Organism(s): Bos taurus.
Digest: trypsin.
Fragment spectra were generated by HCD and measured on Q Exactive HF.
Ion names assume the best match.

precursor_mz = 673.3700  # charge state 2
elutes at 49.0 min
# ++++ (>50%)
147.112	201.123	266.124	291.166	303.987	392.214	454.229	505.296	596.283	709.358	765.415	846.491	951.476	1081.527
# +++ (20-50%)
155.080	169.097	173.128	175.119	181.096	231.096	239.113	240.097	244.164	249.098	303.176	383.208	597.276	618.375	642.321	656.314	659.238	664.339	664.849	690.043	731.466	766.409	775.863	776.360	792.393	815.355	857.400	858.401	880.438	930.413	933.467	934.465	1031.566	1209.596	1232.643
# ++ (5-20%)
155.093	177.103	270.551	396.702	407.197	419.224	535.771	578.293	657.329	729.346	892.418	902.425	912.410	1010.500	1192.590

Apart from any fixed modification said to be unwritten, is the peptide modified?
None to report.

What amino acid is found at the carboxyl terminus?
Lysine, symbol K.

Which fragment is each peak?
505.296,y5
846.491,y8
392.214,y4
291.166,y3
147.112,y1
201.123,b2
1232.643,y12
664.849,precursor-17^2+
731.466,y7
173.128,a2
618.375,y6
1031.566,y10

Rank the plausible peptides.
ISNGQDLIITGSK
Conf.: confident, 99%
Looks chimeric with: THSVNGITEEADPTIYSGK (3+), giving b2 239.113, y4 454.229, b7 709.358, y7 765.415, y8 880.438, y9 951.476